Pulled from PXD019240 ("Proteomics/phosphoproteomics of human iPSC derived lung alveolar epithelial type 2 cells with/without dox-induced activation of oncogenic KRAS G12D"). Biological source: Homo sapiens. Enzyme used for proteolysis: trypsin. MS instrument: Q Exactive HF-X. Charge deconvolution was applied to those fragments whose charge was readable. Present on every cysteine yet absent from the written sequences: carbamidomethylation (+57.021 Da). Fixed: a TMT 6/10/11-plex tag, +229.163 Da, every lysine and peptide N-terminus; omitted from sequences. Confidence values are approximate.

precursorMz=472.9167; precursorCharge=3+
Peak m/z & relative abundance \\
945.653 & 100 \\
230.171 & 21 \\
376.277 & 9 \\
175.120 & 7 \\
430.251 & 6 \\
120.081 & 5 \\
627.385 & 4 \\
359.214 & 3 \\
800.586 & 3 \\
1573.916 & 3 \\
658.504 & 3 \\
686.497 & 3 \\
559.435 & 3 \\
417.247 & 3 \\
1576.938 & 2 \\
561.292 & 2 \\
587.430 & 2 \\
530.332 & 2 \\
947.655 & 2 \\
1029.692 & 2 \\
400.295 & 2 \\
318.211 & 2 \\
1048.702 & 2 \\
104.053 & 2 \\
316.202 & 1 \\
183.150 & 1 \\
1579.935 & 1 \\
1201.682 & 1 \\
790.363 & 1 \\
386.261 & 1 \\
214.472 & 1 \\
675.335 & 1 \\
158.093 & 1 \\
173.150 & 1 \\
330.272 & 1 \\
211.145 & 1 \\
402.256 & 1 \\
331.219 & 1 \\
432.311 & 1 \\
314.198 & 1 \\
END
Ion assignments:
104.05  imm(M)
158.09  y(1)-NH3+
175.12  y(1)+
230.17  intact tag
314.20  y(5)++
331.22  a(1)+
359.21  b(1)+
402.26  a(2)+
417.25  y(3)+
430.25  b(2)+
530.33  y(4)+
561.29  b(3)+
627.39  y(5)+
675.34  b(4)+
790.36  b(5)+
Peptide call: EAMNDPLLER
Match confidence: secure, 99%
Formula: C57[13C]4H102N15[15N]O20S
Error: +0.1 ppm
From protein: ATP-dependent RNA helicase DHX15 (DHX15, O43143)
Location: 244-253
Order not fixed by the main ion series: L8-E9